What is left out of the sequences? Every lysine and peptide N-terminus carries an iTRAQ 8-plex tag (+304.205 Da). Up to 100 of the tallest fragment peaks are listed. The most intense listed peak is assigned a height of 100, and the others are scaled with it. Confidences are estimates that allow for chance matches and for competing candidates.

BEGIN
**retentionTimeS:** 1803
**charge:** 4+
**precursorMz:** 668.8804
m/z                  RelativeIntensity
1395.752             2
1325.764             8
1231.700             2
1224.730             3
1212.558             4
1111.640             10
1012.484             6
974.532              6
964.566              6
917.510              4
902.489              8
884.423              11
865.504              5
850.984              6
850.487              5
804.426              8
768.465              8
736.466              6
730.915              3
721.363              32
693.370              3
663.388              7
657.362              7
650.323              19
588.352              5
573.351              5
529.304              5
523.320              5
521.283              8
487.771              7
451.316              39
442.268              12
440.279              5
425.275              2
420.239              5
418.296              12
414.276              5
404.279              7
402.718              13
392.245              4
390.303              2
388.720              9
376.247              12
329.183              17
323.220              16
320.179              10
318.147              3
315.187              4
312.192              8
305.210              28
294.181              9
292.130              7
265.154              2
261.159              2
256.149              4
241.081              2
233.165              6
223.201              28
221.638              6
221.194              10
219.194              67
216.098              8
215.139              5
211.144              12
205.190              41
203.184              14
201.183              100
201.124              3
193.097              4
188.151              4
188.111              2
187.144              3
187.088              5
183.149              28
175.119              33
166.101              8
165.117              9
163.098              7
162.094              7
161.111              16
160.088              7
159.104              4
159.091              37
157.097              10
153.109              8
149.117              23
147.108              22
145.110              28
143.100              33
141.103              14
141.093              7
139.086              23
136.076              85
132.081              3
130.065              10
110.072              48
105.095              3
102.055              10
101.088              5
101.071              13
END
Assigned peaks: {"101.071": "immonium Q", "102.055": "immonium E", "110.072": "immonium H", "136.076": "immonium Y", "175.119": "y1", "221.638": "b1²⁺", "256.149": "b2-H2O²⁺", "265.154": "b2²⁺", "294.181": "int PIT-H2O", "305.210": "cleaved tag", "312.192": "int PIT", "320.179": "b3-H2O²⁺", "329.183": "b3²⁺", "402.718": "b4²⁺", "414.276": "a1", "425.275": "int PITL", "442.268": "b1", "487.771": "b6²⁺", "529.304": "b2", "657.362": "b3", "663.388": "y8²⁺", "736.466": "y3", "768.465": "y10²⁺", "804.426": "b4", "865.504": "y4", "917.510": "b5", "964.566": "y5", "974.532": "b6", "1111.640": "y6", "1224.730": "y7", "1325.764": "y8"}
Likeliest peptide: HSQFIGYPITLFVEKER
Estimated probability: 99%
PTMs: only the fixed ones
Molecular formula: C111[13C]14H194N30[15N]2O32
Monoisotopic mass: 2671.4947 Da
Error: -0.8 ppm
Matched intensity: 31%
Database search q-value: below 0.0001
Order not fixed by the main ion series: P8-I9, K15-E16

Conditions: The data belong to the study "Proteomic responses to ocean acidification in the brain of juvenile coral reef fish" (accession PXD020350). Sample: Acanthochromis polyacanthus. The protease used was trypsin. Note that the instrument was Q Exactive HF.